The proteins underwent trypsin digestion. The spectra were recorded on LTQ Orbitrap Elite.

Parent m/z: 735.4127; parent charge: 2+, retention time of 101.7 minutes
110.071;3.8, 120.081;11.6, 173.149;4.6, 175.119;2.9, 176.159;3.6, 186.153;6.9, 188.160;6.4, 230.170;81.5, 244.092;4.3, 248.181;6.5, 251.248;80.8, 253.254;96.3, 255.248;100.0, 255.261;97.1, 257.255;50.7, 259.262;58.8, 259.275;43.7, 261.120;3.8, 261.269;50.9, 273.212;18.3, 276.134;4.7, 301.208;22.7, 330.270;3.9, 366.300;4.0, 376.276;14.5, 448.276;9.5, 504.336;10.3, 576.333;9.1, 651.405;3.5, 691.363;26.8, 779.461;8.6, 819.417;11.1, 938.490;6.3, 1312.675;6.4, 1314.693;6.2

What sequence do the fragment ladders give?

The precursor ion at m/z 735.4127 carries charge 2+, so its neutral mass is 1468.811 Da.

From a start of water plus a proton (19.018), the y ions read from the C-terminal end:
y1 376.276: +357.258 = K(+229.16)
y2 504.336: +128.060 = Q
y3 651.405: +147.069 = F
y4 779.461: +128.056 = Q
From the final y ion to the whole peptide (MH+): 690.36 = a stretch of undetermined residues

b series, reading in from the N-terminus, initial value a proton (1.007):
b1 301.208: +300.201 = A with the terminal +229.16
b2 448.276: +147.068 = F
b3 576.333: +128.057 = Q
b4 691.363: +115.030 = D
b5 819.417: +128.054 = Q
From the final b ion to the full peptide (MH+, water subtracted): 632.39 = a stretch of undetermined residues

The spectrum is assigned to (+229.16)-AFQDQFQK(+229.16), calculated mass 1468.808 Da.

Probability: 99%
Identified fragments: {"y1": 376.28, "y2": 504.34, "y3": 651.41, "y4": 779.46, "b1": 301.21, "b2": 448.28, "b3": 576.33, "b4": 691.36, "b5": 819.42, "a1": 273.21, "immonium F": 120.08, "tag ion": 230.17}